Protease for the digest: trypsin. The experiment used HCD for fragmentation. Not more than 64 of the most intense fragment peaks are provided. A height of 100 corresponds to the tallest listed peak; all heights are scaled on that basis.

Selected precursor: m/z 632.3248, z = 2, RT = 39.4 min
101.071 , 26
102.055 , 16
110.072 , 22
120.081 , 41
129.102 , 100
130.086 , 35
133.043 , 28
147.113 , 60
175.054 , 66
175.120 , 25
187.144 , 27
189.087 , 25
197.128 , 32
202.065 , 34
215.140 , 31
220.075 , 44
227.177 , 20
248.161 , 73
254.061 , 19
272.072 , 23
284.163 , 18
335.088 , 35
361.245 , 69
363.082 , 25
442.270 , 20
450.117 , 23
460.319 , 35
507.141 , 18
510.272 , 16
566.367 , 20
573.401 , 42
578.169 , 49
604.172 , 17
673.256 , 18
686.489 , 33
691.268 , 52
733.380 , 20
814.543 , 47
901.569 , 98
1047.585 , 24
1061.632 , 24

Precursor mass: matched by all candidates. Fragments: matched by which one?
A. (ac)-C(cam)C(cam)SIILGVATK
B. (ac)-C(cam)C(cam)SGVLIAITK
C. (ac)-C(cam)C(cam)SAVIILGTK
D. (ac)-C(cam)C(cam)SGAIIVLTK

Best fit: D
Series b and y, matched ions: 6 for A, 8 for B, 6 for C and 12 for D.

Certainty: firm, 99%
Peak annotations:
129.102	y1-H2O
901.569	y9
248.161	y2
361.245	y3
175.054	a1
147.113	y1
691.268	b6
578.169	b5
814.543	y8
573.401	y5
130.086	y1-NH3
335.088	a2
460.319	y4
686.489	y6
197.128	internal LT-H2O
215.140	internal LT
133.043	imm C(cam)
187.144	internal LT-CO
363.082	b2
450.117	b3
227.177	internal II
507.141	b4
673.256	b6-H2O